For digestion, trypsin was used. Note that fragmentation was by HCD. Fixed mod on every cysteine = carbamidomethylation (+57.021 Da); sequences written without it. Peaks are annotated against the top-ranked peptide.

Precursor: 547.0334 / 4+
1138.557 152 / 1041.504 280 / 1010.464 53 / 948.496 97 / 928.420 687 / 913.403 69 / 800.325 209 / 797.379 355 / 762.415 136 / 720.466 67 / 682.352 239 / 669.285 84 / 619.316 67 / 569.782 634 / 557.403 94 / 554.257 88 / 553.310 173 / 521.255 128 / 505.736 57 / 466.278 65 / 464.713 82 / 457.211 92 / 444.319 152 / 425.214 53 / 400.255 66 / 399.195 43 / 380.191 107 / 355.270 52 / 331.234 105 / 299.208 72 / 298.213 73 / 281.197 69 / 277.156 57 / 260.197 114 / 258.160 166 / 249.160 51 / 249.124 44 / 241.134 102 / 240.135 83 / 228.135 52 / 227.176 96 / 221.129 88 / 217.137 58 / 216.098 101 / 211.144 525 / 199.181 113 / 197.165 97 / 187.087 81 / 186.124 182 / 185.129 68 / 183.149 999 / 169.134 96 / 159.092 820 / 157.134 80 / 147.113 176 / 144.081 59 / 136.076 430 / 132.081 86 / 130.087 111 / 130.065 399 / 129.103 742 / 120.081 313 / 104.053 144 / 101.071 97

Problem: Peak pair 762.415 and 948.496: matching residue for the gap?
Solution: The residue matching the gap of 186.081 is tryptophan (W), residue mass 186.079.

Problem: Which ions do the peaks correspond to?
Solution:
y1 +K: 147.113
y3 +YR: 466.278
y4 +S: 553.310
y4++: 277.156
y5 +E: 682.352
y6 +D: 797.379
y6++: 399.195
y7 +M: 928.420
y7++: 464.713
y8 +L: 1041.504
y8++: 521.255
y9 +P: 1138.557
y9++: 569.782
y9+++: 380.191
y10++ +V: 619.316
b2 +GK: 186.124
b3 +I: 299.208
b4 +T: 400.255
b7 +FSQ: 762.415
b8 +W: 948.496
y1-H2O: 129.103
y1-NH3: 130.087
b3-H2O: 281.197
internal-PL-CO: 183.149
internal-PL: 211.144
internal-SQ: 216.098
internal-TF-CO: 221.129
internal-TF: 249.124
internal-PLMD: 457.211
Q immonium: 101.071
M immonium: 104.053
F immonium: 120.081
Y immonium: 136.076
W immonium: 159.092

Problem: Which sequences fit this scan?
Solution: GKITFSQWVPLMDESYRK
Estimated confidence: confident, 99%

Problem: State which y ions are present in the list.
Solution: y1, y3, y4, y5, y6, y7, y8, y9 and y10.

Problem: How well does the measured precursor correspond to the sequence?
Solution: A theoretical m/z of 547.0332 puts the error at +0.3 ppm.